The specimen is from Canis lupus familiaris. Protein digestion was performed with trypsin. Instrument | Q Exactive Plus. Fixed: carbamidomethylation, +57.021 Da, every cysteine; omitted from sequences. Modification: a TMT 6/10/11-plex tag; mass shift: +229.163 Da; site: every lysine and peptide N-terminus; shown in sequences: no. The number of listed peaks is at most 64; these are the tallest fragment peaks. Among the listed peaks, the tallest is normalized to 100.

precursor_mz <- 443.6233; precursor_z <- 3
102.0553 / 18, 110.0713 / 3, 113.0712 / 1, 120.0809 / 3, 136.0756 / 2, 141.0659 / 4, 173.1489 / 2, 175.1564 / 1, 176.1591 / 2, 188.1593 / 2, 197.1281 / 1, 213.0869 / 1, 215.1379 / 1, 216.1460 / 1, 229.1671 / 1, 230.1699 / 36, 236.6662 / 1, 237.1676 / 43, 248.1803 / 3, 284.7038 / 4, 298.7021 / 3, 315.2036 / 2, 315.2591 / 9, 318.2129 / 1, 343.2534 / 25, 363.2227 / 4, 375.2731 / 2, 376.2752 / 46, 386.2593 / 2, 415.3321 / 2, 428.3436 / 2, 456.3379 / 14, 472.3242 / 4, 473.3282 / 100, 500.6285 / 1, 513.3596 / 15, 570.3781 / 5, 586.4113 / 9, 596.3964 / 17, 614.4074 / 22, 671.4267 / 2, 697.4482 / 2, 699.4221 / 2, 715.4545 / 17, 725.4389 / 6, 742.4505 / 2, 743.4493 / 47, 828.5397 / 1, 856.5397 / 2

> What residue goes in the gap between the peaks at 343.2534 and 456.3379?
That is a gap of 113.0845, so it matches leucine or isoleucine (L/I) (residue mass 113.0841).

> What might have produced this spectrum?
1) LLGTELPK	99%

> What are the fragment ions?
- 102.0553: Imm-E
- 230.1699: whole tag
- 237.1676: y(2)²⁺
- 315.2591: a(1)
- 343.2534: b(1)
- 376.2752: y(1)
- 428.3436: a(2)
- 456.3379: b(2)
- 473.3282: y(2)
- 513.3596: b(3)
- 586.4113: y(3)
- 596.3964: b(4)-H2O
- 614.4074: b(4)
- 697.4482: y(4)-H2O
- 715.4545: y(4)
- 725.4389: b(5)-H2O
- 743.4493: b(5)
- 828.5397: a(6)
- 856.5397: b(6)

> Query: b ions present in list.
b1, b2, b3, b4, b5 and b6.

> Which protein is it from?
Complement C1s subcomponent (C1S, A0A8I3PUL5), residues 420 to 427 (other genes whose proteins hold it: 1).

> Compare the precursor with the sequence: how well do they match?
Calc. m/z 443.6233, error 0.0 ppm.